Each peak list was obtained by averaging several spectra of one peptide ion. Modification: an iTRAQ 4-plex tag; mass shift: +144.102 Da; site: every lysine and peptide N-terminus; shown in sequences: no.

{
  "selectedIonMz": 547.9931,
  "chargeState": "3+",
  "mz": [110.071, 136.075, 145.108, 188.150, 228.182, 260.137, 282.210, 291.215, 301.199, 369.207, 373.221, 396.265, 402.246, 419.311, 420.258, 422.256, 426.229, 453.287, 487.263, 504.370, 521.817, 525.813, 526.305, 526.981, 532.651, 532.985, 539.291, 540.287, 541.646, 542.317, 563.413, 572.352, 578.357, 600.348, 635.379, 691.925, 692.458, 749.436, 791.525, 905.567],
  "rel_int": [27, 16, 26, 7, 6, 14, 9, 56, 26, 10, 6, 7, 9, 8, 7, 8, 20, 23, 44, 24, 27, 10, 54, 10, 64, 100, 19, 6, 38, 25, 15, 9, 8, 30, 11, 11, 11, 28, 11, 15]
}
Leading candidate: DINIHNVEKK - high, 99%
Mods: only the fixed ones
Calculated monoisotopic mass: 1640.9575 Da
Backbone bonds with an ion: 9 of 9
Explained peaks:
* 110.071 = H immonium
* 145.108 = intact tag
* 260.137 = b1+
* 282.210 = y2++
* 291.215 = y1+
* 369.207 = b5++
* 373.221 = b2+
* 396.265 = y4++
* 402.246 = internal EK
* 426.229 = b6++
* 453.287 = y5++
* 487.263 = b3+
* 521.817 = y6++
* 540.287 = b8++
* 542.317 = parent-NH3+++
* 563.413 = y2+
* 572.352 = a4+
* 578.357 = y7++
* 600.348 = b4+
* 635.379 = y8++
* 691.925 = y9++
* 692.458 = y3+
* 791.525 = y4+
* 905.567 = y5+

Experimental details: The biological source of the sample is Plasmodium falciparum. Fragmentation | HCD.